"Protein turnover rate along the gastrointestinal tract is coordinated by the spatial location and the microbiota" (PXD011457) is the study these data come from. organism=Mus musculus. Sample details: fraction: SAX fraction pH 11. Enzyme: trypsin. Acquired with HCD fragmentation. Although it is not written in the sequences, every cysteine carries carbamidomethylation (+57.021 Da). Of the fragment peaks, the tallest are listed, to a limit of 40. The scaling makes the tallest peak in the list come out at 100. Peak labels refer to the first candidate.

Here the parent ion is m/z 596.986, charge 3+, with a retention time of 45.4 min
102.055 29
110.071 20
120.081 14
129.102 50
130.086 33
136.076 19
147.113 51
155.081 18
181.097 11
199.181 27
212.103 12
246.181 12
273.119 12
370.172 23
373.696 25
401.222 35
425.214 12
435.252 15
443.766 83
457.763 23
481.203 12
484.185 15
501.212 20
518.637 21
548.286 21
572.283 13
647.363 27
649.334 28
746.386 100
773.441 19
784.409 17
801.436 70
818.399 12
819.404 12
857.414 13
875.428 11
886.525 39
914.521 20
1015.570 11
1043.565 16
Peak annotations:
746.386: y_7
801.436: b_8
147.113: y_1
129.102: y_1-H2O
886.525: a_9
401.222: b_8^2+
130.086: y_1-NH3
102.055: immonium E
649.334: y_6
647.363: b_6
373.696: y_7^2+
457.763: b_9^2+
370.172: internal PTGN
548.286: y_5
501.212: internal PTGNM
914.521: b_9
773.441: a_8
136.076: immonium Y
155.081: internal GP
784.409: b_8-NH3
1043.565: b_10
857.414: y_8-H2O
246.181: y_2
212.103: internal GPG
273.119: internal TGN
1015.570: a_10
875.428: y_8
Likeliest peptide: KARAYGPGIEPTGNMVK (prob. 99%)
Molecular formula: C78H129N23O23S
Monoisotopic mass: 1787.9352 Da
Backbone bonds with an ion: 8 of 16
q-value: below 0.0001
Protein: Filamin-A (Flna, Q8BTM8)
Residues: 283-299
Protein's organism: Mus musculus
Order not shown by the fragments: K1-G6, P7-G8, G13-M15